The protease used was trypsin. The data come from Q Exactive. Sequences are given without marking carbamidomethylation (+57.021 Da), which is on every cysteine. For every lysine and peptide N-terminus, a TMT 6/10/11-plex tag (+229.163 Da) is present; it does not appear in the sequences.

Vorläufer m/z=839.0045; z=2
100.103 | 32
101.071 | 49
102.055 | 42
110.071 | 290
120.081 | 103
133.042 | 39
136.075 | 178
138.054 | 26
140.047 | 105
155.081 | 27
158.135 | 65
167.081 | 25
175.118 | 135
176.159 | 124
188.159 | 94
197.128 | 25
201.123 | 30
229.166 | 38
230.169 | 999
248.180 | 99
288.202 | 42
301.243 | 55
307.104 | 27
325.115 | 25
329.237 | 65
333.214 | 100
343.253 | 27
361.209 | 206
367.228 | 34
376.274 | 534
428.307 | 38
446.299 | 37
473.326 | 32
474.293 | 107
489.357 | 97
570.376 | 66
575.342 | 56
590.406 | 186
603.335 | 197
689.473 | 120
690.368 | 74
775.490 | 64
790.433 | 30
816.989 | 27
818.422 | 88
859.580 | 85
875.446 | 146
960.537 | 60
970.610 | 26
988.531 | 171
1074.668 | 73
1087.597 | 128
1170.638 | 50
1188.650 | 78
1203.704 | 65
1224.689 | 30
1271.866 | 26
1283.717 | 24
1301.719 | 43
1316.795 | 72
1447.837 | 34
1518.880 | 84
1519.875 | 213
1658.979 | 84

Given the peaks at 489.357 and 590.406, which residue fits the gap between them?
A residue mass of 101.048, that of threonine (T), matches the observed gap of 101.049.

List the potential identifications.
MLESQGLVTIK
How sure: almost certain, 99%

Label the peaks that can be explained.
101.071 Imm-Q | 102.055 Imm-E | 201.123 int. VT | 230.169 cleaved tag | 333.214 a1 | 361.209 b1 | 376.274 y1 | 446.299 a2 | 474.293 b2 | 489.357 y2 | 575.342 a3 | 590.406 y3 | 603.335 b3 | 689.473 y4 | 690.368 b4 | 790.433 a5 | 818.422 b5 | 859.580 y6 | 875.446 b6 | 960.537 a7 | 970.610 y7-NH3 | 988.531 b7 | 1074.668 y8 | 1087.597 b8 | 1170.638 b9-H2O | 1188.650 b9 | 1203.704 y9 | 1283.717 b10-H2O | 1301.719 b10 | 1316.795 y10

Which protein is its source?
Ras-GAP domain-containing protein (NEMVEDRAFT_v1g218988, A7SXE3), residues 491 to 501.